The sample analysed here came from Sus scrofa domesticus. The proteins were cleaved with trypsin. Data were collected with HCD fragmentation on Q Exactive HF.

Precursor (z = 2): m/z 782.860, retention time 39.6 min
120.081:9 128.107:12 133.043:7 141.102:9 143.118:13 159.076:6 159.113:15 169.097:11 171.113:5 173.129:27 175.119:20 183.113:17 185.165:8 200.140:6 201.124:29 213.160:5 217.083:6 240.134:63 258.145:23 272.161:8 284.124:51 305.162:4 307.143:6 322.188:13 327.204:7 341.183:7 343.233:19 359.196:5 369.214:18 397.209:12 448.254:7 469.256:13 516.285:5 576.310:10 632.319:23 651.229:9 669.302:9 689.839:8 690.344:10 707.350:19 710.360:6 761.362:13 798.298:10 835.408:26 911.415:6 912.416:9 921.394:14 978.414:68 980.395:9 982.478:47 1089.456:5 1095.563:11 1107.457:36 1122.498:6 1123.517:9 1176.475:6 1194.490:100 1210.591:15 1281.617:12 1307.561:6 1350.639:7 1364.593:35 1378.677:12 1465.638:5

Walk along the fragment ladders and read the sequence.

Precursor record: m/z 782.860 | charge 2+ | neutral mass 1563.705 Da.

y ions read from the C-terminal end; the starting point is water plus a proton (19.018):
y1 175.119: +156.101 = R
y2 322.188: +147.069 = F
y3 469.256: +147.068 = F
y4 632.319: +163.063 = Y
y5 761.362: +129.043 = E
y6 921.394: +160.032 = C(+57.02)
y7 978.414: +57.020 = G
y8 1107.457: +129.043 = E
y9 1194.490: +87.033 = S
y11 1364.593: +170.103 = a gap that could be A + V, or G + L/I
y12 1465.638: +101.045 = T
The whole peptide (MH+) lies 99.07 above the last y ion, matching V

b ladder as read from the N-terminus, with a proton (1.007) as the base:
b2 201.124: +200.117 = a gap that could be L/I + S, or T + V
b3 258.145: +57.021 = G

Between the cleavages of b 258.145 and y 1194.490, by the precursor mass: 113.09 = L/I

The matched peptide is VTGLSEGC(cam)EYFFR, calculated mass 1563.703 Da. The mass differences alone cannot distinguish L from I.

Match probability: 0.99
Fragment ions: 175.12 (y1), 322.19 (y2), 469.26 (y3), 632.32 (y4), 761.36 (y5), 921.39 (y6), 978.41 (y7), 1107.46 (y8), 1194.49 (y9), 1364.59 (y11), 1465.64 (y12), 201.12 (b2), 258.15 (b3), 305.16 (y2-NH3), 1089.46 (y8-H2O), 1176.48 (y9-H2O), 183.11 (b2-H2O), 240.13 (b3-H2O), 173.13 (a2), 143.12 (int GL-CO), 159.08 (int TG), 171.11 (int GL), 217.08 (int SE), 272.16 (int TGL), 120.08 (immonium F), 133.04 (immonium C(cam))